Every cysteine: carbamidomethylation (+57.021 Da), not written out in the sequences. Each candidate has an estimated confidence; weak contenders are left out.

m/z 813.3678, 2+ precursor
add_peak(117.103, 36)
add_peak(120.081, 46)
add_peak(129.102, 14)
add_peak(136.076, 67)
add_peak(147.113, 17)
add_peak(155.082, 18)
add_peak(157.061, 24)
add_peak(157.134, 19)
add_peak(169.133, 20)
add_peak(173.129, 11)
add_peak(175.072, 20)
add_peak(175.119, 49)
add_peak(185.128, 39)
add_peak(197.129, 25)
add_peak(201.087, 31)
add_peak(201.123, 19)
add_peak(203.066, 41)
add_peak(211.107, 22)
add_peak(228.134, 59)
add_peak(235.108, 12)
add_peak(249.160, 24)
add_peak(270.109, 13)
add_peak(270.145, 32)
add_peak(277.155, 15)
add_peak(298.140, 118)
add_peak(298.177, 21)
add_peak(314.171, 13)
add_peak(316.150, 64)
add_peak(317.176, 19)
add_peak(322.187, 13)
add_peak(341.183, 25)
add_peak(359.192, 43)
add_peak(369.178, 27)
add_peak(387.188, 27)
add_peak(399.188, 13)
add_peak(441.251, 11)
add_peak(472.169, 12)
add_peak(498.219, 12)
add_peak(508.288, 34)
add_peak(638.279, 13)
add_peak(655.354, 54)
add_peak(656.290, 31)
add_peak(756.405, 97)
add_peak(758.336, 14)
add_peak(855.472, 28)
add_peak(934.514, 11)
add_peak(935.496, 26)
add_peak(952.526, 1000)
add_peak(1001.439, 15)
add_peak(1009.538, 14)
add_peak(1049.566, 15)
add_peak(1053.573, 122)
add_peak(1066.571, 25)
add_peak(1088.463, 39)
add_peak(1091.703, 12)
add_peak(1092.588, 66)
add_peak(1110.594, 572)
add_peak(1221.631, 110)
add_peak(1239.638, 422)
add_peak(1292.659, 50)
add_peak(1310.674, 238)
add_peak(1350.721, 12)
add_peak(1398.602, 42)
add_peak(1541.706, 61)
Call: VQYFSGWSDDFFK
Chance of being right: 90%
Lower-ranked matches: none
Elemental formula: C79H100N16O22
Theoretical neutral mass: 1624.7198 Da
Mass error: +0.8 ppm
Source protein: Ribosomal RNA small subunit methyltransferase H (rsmH, A0A0B7GTE9)
Location: 73-85
Neutral mass: 1624.721 Da
Annotated peaks:
add_peak(117.103, 36) <n/a>
add_peak(120.081, 46) <imm. F>
add_peak(129.102, 14) <y1-H2O>
add_peak(136.076, 67) <imm. Y>
add_peak(147.113, 17) <y1>
add_peak(155.082, 18) <n/a>
add_peak(157.061, 24) <n/a>
add_peak(157.134, 19) <n/a>
add_peak(169.133, 20) <n/a>
add_peak(173.129, 11) <n/a>
add_peak(175.072, 20) <n/a>
add_peak(175.119, 49) <n/a>
add_peak(185.128, 39) <n/a>
add_peak(197.129, 25) <n/a>
add_peak(201.087, 31) <n/a>
add_peak(201.123, 19) <n/a>
add_peak(203.066, 41) <n/a>
add_peak(211.107, 22) <b2-NH3>
add_peak(228.134, 59) <b2>
add_peak(235.108, 12) <n/a>
add_peak(249.160, 24) <n/a>
add_peak(270.109, 13) <n/a>
add_peak(270.145, 32) <n/a>
add_peak(277.155, 15) <y2-NH3>
add_peak(298.140, 118) <n/a>
add_peak(298.177, 21) <n/a>
add_peak(314.171, 13) <n/a>
add_peak(316.150, 64) <n/a>
add_peak(317.176, 19) <n/a>
add_peak(322.187, 13) <n/a>
add_peak(341.183, 25) <n/a>
add_peak(359.192, 43) <n/a>
add_peak(369.178, 27) <n/a>
add_peak(387.188, 27) <n/a>
add_peak(399.188, 13) <n/a>
add_peak(441.251, 11) <y3>
add_peak(472.169, 12) <n/a>
add_peak(498.219, 12) <n/a>
add_peak(508.288, 34) <n/a>
add_peak(638.279, 13) <n/a>
add_peak(655.354, 54) <n/a>
add_peak(656.290, 31) <n/a>
add_peak(756.405, 97) <n/a>
add_peak(758.336, 14) <y6>
add_peak(855.472, 28) <n/a>
add_peak(934.514, 11) <n/a>
add_peak(935.496, 26) <n/a>
add_peak(952.526, 1000) <n/a>
add_peak(1001.439, 15) <y8>
add_peak(1009.538, 14) <n/a>
add_peak(1049.566, 15) <n/a>
add_peak(1053.573, 122) <n/a>
add_peak(1066.571, 25) <n/a>
add_peak(1088.463, 39) <y9>
add_peak(1091.703, 12) <n/a>
add_peak(1092.588, 66) <n/a>
add_peak(1110.594, 572) <n/a>
add_peak(1221.631, 110) <n/a>
add_peak(1239.638, 422) <n/a>
add_peak(1292.659, 50) <n/a>
add_peak(1310.674, 238) <n/a>
add_peak(1350.721, 12) <n/a>
add_peak(1398.602, 42) <y11>
add_peak(1541.706, 61) <n/a>

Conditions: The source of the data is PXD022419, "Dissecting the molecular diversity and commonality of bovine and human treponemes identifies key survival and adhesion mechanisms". Digestion: trypsin. Instrument = Q Exactive.